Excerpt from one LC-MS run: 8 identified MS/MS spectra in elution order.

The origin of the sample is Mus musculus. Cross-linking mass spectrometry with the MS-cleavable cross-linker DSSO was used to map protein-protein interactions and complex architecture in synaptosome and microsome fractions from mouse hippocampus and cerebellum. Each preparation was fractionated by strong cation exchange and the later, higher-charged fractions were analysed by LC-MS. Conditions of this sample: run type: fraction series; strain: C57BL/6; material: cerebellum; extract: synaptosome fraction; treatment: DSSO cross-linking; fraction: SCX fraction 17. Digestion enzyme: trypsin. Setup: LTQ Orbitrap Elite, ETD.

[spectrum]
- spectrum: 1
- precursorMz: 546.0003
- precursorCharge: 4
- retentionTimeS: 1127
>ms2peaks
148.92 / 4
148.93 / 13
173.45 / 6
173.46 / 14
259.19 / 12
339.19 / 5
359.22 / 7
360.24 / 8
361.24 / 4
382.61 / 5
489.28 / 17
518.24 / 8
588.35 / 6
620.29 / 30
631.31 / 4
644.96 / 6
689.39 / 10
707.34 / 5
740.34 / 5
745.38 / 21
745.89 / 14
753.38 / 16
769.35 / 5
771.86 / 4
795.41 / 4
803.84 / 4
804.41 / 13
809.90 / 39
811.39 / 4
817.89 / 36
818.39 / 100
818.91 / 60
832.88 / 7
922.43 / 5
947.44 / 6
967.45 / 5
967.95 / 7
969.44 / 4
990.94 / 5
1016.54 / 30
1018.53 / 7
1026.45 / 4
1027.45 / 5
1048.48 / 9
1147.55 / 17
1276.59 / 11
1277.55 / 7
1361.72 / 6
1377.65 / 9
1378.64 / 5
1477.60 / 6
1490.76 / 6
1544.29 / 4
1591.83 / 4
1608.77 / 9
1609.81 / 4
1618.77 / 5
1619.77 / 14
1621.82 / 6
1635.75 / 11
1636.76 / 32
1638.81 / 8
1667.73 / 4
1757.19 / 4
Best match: AAC(cam)PTQGGNSRAPGAEDEGHAK [90%]
Assigned peaks:
mz,ion
339.19,z_3+
518.24,c_5+
707.34,c_15++
740.34,z_15++
771.86,c_16++
832.88,z_17++
990.94,c_20++
1026.45,c_21++

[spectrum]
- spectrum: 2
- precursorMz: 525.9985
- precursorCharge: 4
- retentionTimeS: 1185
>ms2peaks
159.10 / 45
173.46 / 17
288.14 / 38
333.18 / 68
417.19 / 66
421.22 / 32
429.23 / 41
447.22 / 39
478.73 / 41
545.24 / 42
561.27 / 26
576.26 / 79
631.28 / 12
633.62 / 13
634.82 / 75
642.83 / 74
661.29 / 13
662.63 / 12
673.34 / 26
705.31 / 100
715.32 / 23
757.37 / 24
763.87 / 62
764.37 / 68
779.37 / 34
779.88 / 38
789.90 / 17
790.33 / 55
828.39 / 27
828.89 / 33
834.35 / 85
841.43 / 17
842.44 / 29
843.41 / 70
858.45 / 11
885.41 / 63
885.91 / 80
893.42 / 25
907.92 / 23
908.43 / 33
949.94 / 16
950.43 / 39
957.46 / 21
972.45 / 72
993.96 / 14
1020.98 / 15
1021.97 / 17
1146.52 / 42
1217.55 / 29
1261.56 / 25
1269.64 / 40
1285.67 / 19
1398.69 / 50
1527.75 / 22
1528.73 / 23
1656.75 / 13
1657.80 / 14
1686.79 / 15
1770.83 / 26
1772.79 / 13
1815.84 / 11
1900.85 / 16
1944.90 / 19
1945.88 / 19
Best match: VSENEEEKPSDAPKQEER [99%]
Assigned peaks:
mz,ion
159.10,z_1+
288.14,z_2+
333.18,c_3+
417.19,z_3+
421.22,z_7++
447.22,c_4+
478.73,z_8++
545.24,z_4+
561.27,y_4+
576.26,c_5+
631.28,c_11++
633.62,z_16+++
634.82,z_11++
662.63,z_17+++
673.34,z_5+
705.31,c_6+
715.32,c_13++
763.87,z_13++
764.37,z_13++ 13C
779.37,c_14++
779.88,c_14++ 13C
828.39,z_14++
828.89,z_14++ 13C
834.35,c_7+
841.43,z_7+
842.44,z_7+H+
843.41,c_15++
885.41,z_15++
885.91,z_15++ 13C
907.92,c_16++
908.43,c_16++ 13C
949.94,z_16++
957.46,z_8+H+
972.45,c_17++
1146.52,c_10+
1261.56,c_11+
1269.64,z_11+H+
1398.69,z_12+H+

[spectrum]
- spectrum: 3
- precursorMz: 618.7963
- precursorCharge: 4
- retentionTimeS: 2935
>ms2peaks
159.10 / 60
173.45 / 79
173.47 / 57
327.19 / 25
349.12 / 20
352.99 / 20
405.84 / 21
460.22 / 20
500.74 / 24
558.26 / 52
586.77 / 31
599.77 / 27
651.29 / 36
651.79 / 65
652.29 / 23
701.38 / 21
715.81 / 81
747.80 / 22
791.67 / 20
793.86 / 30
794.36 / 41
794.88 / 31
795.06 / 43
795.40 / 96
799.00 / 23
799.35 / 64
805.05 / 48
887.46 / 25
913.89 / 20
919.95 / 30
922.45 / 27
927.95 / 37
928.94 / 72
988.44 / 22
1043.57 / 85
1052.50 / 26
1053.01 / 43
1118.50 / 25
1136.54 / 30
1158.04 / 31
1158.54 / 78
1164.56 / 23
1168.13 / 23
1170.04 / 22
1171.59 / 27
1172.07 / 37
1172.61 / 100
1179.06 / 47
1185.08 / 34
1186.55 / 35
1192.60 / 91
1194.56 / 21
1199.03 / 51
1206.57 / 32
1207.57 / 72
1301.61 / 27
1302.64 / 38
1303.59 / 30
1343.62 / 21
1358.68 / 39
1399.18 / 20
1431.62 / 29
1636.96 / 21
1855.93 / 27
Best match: TVEAC(cam)PVIREEGDNC(cam)QVKDPR [90%]
Assigned peaks:
mz,ion
159.10,z_1+
500.74,z_8++
558.26,z_9++
586.77,z_10++
651.29,z_11++
715.81,z_12++
793.86,z_13++
794.36,z_13++ 13C
887.46,c_8+
1043.57,c_9+
1158.04,c_20++
1158.54,c_20++ 13C
1172.61,c_10+
1358.68,c_12+
1431.62,z_12+H+

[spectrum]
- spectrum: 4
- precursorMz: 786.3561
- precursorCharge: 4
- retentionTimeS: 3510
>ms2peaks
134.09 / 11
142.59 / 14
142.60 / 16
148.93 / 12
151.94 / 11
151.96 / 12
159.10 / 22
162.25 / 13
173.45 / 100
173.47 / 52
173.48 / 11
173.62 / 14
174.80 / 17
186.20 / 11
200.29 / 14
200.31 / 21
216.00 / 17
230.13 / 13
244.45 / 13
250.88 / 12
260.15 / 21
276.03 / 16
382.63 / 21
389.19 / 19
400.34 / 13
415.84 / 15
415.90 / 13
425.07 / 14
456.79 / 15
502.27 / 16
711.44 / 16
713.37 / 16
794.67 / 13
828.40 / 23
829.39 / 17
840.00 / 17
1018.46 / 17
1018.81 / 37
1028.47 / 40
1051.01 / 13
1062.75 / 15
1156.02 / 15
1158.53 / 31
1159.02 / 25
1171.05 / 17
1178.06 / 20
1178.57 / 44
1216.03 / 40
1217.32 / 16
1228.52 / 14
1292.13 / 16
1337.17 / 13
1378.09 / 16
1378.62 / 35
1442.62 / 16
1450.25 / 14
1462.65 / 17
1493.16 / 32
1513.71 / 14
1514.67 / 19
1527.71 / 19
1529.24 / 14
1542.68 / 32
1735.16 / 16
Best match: VDNSSLTGESEPQTRSPDC(cam)THDNPLETR [90%]
Assigned peaks:
mz,ion
159.10,z_1+
260.15,z_2+
389.19,z_3+
502.27,z_4+
713.37,z_6+
828.40,z_7+
1158.53,c_21++
1216.03,c_22++
1378.09,c_25++
1442.62,c_26++
1462.65,c_14+
1493.16,c_27++

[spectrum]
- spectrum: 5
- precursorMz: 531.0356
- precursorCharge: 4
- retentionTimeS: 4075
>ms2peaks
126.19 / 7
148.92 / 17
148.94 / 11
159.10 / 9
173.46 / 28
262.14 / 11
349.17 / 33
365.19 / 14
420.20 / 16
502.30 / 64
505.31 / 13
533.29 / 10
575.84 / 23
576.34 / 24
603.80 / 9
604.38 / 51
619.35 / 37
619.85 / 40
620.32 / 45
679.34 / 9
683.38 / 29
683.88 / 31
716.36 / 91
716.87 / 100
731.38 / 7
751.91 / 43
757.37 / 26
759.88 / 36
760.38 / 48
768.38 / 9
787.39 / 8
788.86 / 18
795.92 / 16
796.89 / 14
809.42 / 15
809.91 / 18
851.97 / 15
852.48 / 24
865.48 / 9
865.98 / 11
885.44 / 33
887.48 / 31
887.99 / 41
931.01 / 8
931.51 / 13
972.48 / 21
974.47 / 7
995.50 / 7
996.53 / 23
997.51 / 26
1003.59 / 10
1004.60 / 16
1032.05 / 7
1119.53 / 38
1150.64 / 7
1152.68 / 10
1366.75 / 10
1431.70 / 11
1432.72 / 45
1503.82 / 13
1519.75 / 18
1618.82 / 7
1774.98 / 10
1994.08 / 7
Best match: VPPPPVSKPSFSQHSLASMK [99%]
Assigned peaks:
mz,ion
262.14,z_2+
349.17,z_3+
365.19,y_3+
420.20,z_4+
502.30,c_10++
505.31,c_5+
533.29,z_5+
575.84,c_11++
576.34,c_11++ 13C
603.80,z_11++
604.38,c_6+
619.35,c_12++
619.85,c_12++ 13C
620.32,z_6+
683.38,c_13++
683.88,c_13++ 13C
716.36,z_13++
716.87,z_13++ 13C
751.91,c_14++
757.37,z_7+
759.88,z_14++
760.38,z_14++ 13C
809.42,z_15++
809.91,z_15++ 13C
851.97,c_16++
852.48,c_16++ 13C
885.44,z_8+
887.48,c_17++
931.01,c_18++
931.51,c_18++ 13C
972.48,z_9+
996.53,c_19++
1003.59,c_10+
1119.53,z_10+
1150.64,c_11+
1431.70,z_13+
1432.72,z_13+H+
1519.75,z_14+H+
1618.82,z_15+H+

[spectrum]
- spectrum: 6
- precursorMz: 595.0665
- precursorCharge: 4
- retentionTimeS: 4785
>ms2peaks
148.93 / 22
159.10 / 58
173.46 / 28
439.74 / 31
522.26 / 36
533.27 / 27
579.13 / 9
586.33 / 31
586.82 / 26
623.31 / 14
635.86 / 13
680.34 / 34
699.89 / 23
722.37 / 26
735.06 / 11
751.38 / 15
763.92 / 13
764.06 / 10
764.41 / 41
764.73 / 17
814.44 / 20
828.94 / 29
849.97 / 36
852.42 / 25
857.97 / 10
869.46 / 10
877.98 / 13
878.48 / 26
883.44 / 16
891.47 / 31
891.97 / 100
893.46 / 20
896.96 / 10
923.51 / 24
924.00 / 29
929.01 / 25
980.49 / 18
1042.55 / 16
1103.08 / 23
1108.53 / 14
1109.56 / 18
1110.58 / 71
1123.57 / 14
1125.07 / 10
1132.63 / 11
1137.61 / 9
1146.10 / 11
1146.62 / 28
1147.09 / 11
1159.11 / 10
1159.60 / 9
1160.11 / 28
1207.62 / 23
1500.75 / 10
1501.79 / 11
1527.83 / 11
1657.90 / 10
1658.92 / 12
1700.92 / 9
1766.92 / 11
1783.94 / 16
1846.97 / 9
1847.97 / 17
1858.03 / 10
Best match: ASYPPFATQQVVPPRVTEPHR [99%]
Assigned peaks:
mz,ion
159.10,z_1+
439.74,z_7++
522.26,z_4+
533.27,c_5+
586.33,z_10++
623.31,z_5+
635.86,z_11++
680.34,c_6+
699.89,z_12++
722.37,z_6+
735.06,z_19+++
751.38,c_7+
763.92,z_13++
764.06,z_20+++
814.44,z_14++
828.94,c_15++
849.97,z_15++
852.42,c_8+
878.48,z_7+
923.51,z_16++
929.01,c_17++
980.49,c_9+
1108.53,c_10+
1110.58,c_20++
1207.62,c_11+

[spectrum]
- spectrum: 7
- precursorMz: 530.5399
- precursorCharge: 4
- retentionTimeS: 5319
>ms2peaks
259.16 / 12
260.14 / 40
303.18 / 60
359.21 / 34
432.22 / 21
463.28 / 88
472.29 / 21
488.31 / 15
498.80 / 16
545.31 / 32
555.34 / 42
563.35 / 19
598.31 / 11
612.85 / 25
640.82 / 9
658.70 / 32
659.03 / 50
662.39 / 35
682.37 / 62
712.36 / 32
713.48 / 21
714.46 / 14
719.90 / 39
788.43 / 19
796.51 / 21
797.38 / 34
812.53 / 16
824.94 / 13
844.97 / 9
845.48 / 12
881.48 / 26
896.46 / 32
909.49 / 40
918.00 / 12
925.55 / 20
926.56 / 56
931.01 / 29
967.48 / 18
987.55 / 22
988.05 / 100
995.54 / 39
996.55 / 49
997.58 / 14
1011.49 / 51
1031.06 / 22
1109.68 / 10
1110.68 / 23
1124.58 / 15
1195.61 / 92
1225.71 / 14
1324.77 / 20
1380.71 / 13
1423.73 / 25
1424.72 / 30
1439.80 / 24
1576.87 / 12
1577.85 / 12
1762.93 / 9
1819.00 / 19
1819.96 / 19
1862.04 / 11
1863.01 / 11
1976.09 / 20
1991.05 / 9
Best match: (ac)-SRELHDVDLAEVKPLVEK [99%]
Assigned peaks:
mz,ion
260.14,z_2+
303.18,c_2+
359.21,z_3+
432.22,c_3+
463.28,z_8++
472.29,z_4+
488.31,y_4+
498.80,z_9++
545.31,c_4+
555.34,z_10++
598.31,c_10++
612.85,z_11++
658.70,z_17+++
659.03,z_17+++ 13C
662.39,z_12++
682.37,c_5+
712.36,c_12++
719.90,z_13++
788.43,z_14++
796.51,z_7+
812.53,y_7+
824.94,c_14++
844.97,z_15++
845.48,z_15++ 13C
881.48,c_15++
896.46,c_7+
909.49,z_16++
925.55,z_8+
926.56,z_8+H+
931.01,c_16++
987.55,z_17++
995.54,c_17++
1011.49,c_8+
1109.68,z_10+
1110.68,z_10+H+
1124.58,c_9+
1195.61,c_10+
1225.71,z_11+H+
1324.77,z_12+H+
1423.73,c_12+
1424.72,c_12+ 13C
1439.80,z_13+H+
1576.87,z_14+H+
1819.00,z_16+H+

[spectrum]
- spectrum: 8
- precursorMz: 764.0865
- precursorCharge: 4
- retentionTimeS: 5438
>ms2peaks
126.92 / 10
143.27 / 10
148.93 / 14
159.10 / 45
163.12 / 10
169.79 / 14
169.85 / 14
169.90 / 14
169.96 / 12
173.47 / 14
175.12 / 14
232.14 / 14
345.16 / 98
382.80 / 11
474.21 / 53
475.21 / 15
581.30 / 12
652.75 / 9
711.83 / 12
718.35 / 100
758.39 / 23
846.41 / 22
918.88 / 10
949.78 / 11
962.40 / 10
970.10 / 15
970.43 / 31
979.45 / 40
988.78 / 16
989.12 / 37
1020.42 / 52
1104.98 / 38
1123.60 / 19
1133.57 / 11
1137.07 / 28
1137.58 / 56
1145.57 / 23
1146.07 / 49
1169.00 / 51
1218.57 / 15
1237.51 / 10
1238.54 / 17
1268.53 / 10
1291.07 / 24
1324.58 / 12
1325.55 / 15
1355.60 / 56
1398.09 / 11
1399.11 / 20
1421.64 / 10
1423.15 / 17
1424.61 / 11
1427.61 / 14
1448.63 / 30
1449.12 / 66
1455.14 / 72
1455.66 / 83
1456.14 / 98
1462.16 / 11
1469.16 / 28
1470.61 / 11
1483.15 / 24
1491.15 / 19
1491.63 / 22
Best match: ELFSSHQWVSEETC(cam)GDEDSLAREEGR [90%]
Assigned peaks:
mz,ion
159.10,z_1+
175.12,y_1+
232.14,y_2+
345.16,z_3+
474.21,z_4+
581.30,c_5+
718.35,c_6+
846.41,c_7+
918.88,z_16++
962.40,z_17++
970.10,z_25+++
970.43,z_25+++ 13C
1104.98,z_19++
1169.00,z_20++
1218.57,c_10+
1237.51,z_21++
1291.07,c_22++
1355.60,c_23++
1398.09,z_24++
1448.63,c_25++